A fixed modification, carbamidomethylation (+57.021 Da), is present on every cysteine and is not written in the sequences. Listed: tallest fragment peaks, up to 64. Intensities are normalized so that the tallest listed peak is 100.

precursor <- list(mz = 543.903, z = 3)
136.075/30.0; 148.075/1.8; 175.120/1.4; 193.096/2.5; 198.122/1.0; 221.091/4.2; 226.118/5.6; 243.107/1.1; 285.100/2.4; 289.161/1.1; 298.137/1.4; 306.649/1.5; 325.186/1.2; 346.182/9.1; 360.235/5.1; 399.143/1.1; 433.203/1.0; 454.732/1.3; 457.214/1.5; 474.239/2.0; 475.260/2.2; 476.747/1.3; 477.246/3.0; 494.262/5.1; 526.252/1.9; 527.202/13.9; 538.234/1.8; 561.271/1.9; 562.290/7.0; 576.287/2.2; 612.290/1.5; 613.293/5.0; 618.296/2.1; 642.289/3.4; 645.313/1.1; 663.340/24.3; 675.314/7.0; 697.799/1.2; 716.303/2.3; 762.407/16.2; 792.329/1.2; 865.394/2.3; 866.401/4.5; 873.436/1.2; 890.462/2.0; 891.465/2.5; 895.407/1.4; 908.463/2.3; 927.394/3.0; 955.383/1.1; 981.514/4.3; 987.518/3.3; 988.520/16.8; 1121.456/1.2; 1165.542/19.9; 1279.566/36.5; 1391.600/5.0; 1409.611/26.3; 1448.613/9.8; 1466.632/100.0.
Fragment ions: y1 at 175.120, y3 at 289.161, y4 at 346.182, y5 at 474.239, y6 at 561.271, y7 at 618.296, y8 at 675.314, y10 at 895.407, y11^2 at 526.252, y12 at 1165.542, y14 at 1409.611, y15 at 1466.632, b2 at 221.091, b7 at 792.329, b8 at 955.383, y5-NH3 at 457.214, y14-H2O at 1391.600, y15-H2O at 1448.613, a2 at 193.096, a8 at 927.394, internal-QGG at 243.107, Imm-Y at 136.075
Proposed peptide: YGEDNRGYGGSQGGGR [confident, 99%]
Elemental formula: C65H96N24O26 | Calculated monoisotopic mass: 1628.6928 Da | Cleavages seen: 13 of 15 | Order not shown by the fragments: E3-D4

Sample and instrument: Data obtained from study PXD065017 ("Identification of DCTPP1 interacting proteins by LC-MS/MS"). Sample: Homo sapiens. Sample conditions: strain: HTR-8/SVneo; material: cell lysate; treatment: anti-HA immunoprecipitation; extract: anti-HA immunoprecipitate, in-gel tryptic digest. Digestion enzyme: trypsin. Acquisition instrument: Orbitrap Eclipse. The software merged each recognised isotope cluster into one peak at charge 1.